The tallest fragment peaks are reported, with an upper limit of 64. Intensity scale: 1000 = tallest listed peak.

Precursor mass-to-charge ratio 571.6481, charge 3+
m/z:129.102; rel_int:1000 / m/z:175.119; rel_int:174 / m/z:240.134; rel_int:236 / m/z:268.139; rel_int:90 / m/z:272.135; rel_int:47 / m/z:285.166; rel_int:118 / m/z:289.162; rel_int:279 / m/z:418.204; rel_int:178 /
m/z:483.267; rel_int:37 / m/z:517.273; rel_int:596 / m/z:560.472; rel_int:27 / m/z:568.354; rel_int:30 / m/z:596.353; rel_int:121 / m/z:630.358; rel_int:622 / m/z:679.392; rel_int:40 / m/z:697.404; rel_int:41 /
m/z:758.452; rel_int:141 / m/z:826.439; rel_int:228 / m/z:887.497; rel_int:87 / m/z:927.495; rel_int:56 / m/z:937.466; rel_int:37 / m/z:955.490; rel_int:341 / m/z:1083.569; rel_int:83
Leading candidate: QRPTLTEEKIVENR
Posterior probability: 0.99
Other candidates: none in contention
PTMs: none; Calculated mass: 1711.9217 Da; Explained intensity: 73%; Specificity: one end was not made by the enzyme
Peak annotations: y_1 at 175.12 | b_2-NH3 at 268.14 | y_2-NH3 at 272.14 | b_2 at 285.17 | y_2 at 289.16 | y_3 at 418.20 | b_4 at 483.27 | y_4 at 517.27 | a_5 at 568.35 | b_5 at 596.35 | y_5 at 630.36 | b_6-H2O at 679.39 | b_6 at 697.40 | y_6 at 758.45 | b_7 at 826.44 | y_7 at 887.50 | a_8 at 927.50 | b_8-H2O at 937.47 | b_8 at 955.49 | b_9 at 1083.57

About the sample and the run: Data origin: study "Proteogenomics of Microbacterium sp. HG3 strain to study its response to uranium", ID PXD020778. Derived from Microbacterium sp. Conditions of this sample: strain: HG3. The protease here was trypsin. Measurements were performed with Q Exactive HF as the instrument.